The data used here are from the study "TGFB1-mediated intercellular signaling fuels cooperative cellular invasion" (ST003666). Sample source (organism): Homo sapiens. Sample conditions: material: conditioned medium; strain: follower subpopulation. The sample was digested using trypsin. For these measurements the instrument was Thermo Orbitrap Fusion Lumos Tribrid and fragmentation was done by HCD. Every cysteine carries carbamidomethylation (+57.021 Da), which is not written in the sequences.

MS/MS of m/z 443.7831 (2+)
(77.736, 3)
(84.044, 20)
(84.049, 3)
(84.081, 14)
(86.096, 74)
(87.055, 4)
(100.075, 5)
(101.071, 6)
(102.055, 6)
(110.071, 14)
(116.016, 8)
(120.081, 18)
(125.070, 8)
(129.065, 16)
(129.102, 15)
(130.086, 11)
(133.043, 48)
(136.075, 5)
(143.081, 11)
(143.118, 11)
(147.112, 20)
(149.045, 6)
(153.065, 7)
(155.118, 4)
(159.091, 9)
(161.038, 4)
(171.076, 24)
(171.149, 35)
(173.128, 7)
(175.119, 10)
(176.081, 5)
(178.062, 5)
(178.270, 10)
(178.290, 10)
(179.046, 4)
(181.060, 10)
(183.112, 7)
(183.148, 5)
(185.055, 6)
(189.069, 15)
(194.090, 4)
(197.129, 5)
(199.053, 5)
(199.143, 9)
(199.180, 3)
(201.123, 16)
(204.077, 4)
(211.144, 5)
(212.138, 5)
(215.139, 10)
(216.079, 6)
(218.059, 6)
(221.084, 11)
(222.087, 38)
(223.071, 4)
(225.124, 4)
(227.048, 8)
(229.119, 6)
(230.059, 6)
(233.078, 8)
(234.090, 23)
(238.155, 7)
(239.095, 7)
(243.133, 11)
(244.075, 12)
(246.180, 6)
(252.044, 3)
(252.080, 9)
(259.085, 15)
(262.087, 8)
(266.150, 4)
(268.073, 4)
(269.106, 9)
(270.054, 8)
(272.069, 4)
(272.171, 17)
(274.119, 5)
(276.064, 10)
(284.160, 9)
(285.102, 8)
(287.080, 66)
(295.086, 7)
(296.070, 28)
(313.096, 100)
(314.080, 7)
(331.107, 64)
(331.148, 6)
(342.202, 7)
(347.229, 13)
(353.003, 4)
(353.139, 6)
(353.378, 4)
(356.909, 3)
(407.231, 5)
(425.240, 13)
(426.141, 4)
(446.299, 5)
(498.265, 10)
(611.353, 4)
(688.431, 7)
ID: VVELVTVK (confidence 60%)
Neutral mass: 885.552 Da
Assignments:
mz,ion
147.112,y1
246.180,y2
347.229,y3
446.299,y4
688.431,y6
199.143,b2
129.102,y1-H2O
130.086,y1-NH3
215.139,y4-NH3++
171.149,a2
84.044,imm. E-H2O
84.081,imm. K-NH3
86.096,imm. L/I
102.055,imm. E